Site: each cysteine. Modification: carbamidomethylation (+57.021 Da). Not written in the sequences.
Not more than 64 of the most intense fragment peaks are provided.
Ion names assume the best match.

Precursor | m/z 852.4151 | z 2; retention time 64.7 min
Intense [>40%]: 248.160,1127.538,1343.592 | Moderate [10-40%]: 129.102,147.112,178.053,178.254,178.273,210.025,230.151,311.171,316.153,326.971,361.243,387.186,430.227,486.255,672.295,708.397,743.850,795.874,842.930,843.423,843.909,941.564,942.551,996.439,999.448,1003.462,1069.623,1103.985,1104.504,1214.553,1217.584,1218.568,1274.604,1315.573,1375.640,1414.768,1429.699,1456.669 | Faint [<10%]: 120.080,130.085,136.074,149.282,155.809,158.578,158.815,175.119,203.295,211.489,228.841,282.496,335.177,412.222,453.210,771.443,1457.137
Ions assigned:
| m/z | ion |
|---|---|
| 147.11 | y1 +K |
| 248.16 | y2 +T |
| 361.24 | y3 +I |
| 708.40 | y6 +FAE |
| 1127.54 | y10 |
| 1274.60 | y11 +F |
| 1375.64 | y12 +T |
| 795.87 | y14(2+) +SQ |
| 430.23 | b4 |
| 996.44 | b9 |
| 1214.55 | b11 +FA |
| 1343.59 | b12 +E |
| 1456.67 | b13 +I |
| 129.10 | y1-H2O |
| 130.09 | y1-NH3 |
| 230.15 | y2-H2O |
| 743.85 | y13-NH3(2+) |
| 311.17 | b3-H2O |
| 412.22 | b4-H2O |
| 843.42 | p-H2O(2+) |
| 843.91 | p-NH3(2+) |
| 120.08 | immonium F |
Leading candidate: LSQTFPNADFAEITK and a sodium ion in place of a proton (+21.982 Da), position not fixed by the fragments (fairly high)
Protein match: Albumin (Alb, P07724)
Observed mass: 1702.816 Da

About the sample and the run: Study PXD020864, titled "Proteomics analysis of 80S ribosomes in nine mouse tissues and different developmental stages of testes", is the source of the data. The specimen is from Mus musculus. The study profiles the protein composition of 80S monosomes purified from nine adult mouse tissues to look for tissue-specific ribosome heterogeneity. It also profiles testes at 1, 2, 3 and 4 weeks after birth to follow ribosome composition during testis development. Experimental condition: material: kidney; time: adult; extract: 80S ribosome (monosome) proteins. The proteins underwent trypsin digestion. Note that the data were acquired on Orbitrap Fusion Lumos with HCD fragmentation.